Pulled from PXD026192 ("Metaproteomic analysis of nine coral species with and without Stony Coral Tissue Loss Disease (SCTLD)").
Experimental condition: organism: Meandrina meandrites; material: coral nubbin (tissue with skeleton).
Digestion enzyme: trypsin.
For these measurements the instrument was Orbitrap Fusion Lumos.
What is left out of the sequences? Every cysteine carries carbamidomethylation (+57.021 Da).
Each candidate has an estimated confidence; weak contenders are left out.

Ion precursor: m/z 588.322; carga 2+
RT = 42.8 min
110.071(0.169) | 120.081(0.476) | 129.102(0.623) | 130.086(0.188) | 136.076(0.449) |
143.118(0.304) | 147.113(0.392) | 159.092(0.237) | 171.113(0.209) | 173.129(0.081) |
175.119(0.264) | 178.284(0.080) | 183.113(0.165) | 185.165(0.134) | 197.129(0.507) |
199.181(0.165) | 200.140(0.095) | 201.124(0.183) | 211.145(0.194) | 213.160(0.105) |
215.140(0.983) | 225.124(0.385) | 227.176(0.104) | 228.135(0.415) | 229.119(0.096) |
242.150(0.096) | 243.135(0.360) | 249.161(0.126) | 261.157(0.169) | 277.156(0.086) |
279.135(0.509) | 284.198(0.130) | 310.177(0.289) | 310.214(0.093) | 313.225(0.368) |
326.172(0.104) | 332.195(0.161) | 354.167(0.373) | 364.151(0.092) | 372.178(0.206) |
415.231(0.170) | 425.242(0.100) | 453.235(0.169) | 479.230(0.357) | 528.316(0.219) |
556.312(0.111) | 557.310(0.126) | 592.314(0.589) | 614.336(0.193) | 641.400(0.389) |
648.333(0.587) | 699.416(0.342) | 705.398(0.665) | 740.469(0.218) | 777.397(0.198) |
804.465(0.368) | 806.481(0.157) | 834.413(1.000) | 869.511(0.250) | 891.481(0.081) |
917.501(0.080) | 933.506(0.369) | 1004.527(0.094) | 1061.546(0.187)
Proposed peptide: ELEVLLM[+15.9949]ANK - confident
PTMs: oxidation on M7
Monoisotopic mass: 1174.6268 Da
Backbone bonds with an ion: 8 of 9
Measured neutral mass: 1174.629 Da
Termini: one end was not made by the enzyme
Stretches of unproven order: E1-L2
Identified fragments: y1-H2O 129.102; y1-NH3 130.086; y1 147.113; a2 215.140; b2-H2O 225.124; b2 243.135; y2 261.157; y3 332.195; b3-H2O 354.167; b3 372.178; y4-CH4SO 415.231; b4-H2O 453.235; y4 479.230; y5-CH4SO 528.316; y5 592.314; y6-CH4SO 641.400; y6 705.398; y7-CH4SO 740.469; y7 804.465; y8-CH4SO 869.511; y8 933.506